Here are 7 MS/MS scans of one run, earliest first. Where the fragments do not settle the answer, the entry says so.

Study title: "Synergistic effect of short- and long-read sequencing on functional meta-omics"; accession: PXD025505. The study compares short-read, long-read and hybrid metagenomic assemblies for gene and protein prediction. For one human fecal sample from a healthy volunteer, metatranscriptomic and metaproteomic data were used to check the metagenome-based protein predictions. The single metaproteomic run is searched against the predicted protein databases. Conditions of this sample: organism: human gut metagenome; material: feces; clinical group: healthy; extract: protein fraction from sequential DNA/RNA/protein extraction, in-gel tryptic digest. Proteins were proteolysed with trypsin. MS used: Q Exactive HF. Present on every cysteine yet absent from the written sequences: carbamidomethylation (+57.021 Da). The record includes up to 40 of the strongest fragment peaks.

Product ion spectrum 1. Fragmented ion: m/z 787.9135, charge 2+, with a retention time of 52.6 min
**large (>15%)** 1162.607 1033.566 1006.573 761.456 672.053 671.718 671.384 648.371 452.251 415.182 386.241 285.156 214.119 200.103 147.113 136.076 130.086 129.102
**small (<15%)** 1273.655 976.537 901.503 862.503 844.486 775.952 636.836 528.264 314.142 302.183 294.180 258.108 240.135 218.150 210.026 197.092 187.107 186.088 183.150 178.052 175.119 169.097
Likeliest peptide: unassigned

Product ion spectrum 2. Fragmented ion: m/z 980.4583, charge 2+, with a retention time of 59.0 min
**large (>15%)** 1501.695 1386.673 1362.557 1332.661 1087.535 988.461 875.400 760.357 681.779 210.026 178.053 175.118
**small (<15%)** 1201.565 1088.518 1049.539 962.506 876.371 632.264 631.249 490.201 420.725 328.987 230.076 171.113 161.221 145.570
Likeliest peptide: NDQTN[Deamidated]GELVLDNNDLER
Match probability: 50%
Other contenders: NDQTNGELVLDNNDLER with an M+1 precursor (40%)
A deamidated peptide is hard to tell from a heavier isotope of the unmodified one.
Assignments, taking the likeliest candidate: 175.118 y1, 760.357 y6, 875.400 y7, 988.461 y8, 1087.535 y9, 1386.673 y12, 1501.695 y13, 230.076 b2

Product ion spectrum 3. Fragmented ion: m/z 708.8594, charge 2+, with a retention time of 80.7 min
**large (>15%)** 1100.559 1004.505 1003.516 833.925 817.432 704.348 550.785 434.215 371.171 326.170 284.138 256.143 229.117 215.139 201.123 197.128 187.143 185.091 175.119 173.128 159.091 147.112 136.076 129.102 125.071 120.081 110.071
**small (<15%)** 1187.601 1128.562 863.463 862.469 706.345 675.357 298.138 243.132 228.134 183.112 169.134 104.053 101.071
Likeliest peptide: DISPWLGNVMQR with an M+1 precursor
Match probability: 99%
Share of listed intensity explained: 59%; Cleavages seen: 7 of 11
Assignments: 175.119 y1, 434.215 y3, 704.348 y6, 817.432 y7, 1003.516 y8, 1100.559 y9, 550.785 y9++, 1187.601 y10, 229.117 b2, 298.138 b3-H2O, 201.123 a2, 185.091 int(SP), 256.143 int(PW-CO), 284.138 int(PW), 371.171 int(SPW), 101.071 Imm-Q, 104.053 Imm-M, 159.091 Imm-W

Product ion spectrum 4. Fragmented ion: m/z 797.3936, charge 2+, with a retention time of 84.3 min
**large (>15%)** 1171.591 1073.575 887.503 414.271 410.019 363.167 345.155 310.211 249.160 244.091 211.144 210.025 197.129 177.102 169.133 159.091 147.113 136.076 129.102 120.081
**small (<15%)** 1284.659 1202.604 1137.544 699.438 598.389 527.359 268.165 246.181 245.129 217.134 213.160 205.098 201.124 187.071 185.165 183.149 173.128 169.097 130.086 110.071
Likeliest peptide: ADGFEWGMTALPAVK with an M+1 precursor
Match probability: 99%
Share of listed intensity explained: 56%; Cleavages seen: 11 of 14
Assignments: 147.113 y1, 246.181 y2, 414.271 y4, 527.359 y5, 598.389 y6, 699.438 y7, 887.503 y9, 1073.575 y10, 1202.604 y11, 187.071 b2, 244.091 b3, 129.102 y1-H2O, 130.086 y1-NH3, 169.097 int(PA), 177.102 int(GF-CO), 183.149 int(LP-CO), 205.098 int(GF), 211.144 int(LP), 268.165 int(PAV), 120.081 Imm-F, 159.091 Imm-W

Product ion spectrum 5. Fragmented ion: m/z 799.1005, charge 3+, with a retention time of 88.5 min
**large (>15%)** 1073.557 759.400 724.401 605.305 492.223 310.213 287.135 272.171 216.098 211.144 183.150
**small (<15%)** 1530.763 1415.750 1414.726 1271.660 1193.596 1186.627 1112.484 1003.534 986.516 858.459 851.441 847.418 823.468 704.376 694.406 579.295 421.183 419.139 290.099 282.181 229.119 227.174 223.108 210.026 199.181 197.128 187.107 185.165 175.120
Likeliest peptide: TNAPIVVGLDPMLSYVPEHITK with an M+1 precursor
Match probability: 90%
Share of listed intensity explained: 41%; Cleavages seen: 8 of 21
Assignments: 724.401 y6, 823.468 y7, 986.516 y8, 1073.557 y9, 1186.627 y10, 1414.726 y12, 216.098 b2, 287.135 b3, 282.181 int(API), 310.213 int(PIV)

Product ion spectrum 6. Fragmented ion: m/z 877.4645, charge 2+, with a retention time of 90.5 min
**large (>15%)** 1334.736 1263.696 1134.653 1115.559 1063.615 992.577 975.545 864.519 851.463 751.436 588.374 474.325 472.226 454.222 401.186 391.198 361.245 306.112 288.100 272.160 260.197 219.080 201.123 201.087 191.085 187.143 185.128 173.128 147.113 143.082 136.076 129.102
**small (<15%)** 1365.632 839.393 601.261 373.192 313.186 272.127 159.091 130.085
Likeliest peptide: SMSLAEAAQLYNLTLK with an M+1 precursor
Match probability: 99%
Share of listed intensity explained: 91%; Cleavages seen: 14 of 15
Assignments: 147.113 y1, 260.197 y2, 361.245 y3, 474.325 y4, 588.374 y5, 751.436 y6, 864.519 y7, 992.577 y8, 1063.615 y9, 1134.653 y10, 1263.696 y11, 1334.736 y12, 219.080 b2, 306.112 b3, 129.102 y1-H2O, 130.085 y1-NH3, 975.545 y8-NH3, 288.100 b3-H2O, 401.186 b4-H2O, 472.226 b5-H2O, 601.261 b6-H2O, 191.085 a2, 143.082 int(AA), 173.128 int(SL-CO), 185.128 int(LA), 201.087 int(AE), 201.123 int(SL), 272.127 int(AEA), 272.160 int(SLA), 313.186 int(AQL), 391.198 int(LYN), 136.076 Imm-Y

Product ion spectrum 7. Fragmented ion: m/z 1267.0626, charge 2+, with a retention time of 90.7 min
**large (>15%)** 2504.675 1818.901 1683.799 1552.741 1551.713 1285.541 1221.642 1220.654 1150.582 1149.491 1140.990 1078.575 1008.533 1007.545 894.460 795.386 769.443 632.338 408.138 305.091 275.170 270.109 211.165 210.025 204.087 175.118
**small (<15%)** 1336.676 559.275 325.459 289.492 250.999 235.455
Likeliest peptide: AYGPDGCQMTDDAAAIVYDEIQK with an M+2 precursor
Match probability: 85%
Share of listed intensity explained: 39%; Cleavages seen: 6 of 22
Assignments: 275.170 y2, 795.386 y6, 894.460 y7, 1007.545 y8, 1078.575 y9, 1220.654 y11, 270.109 int(GPD), 408.138 int(YDE)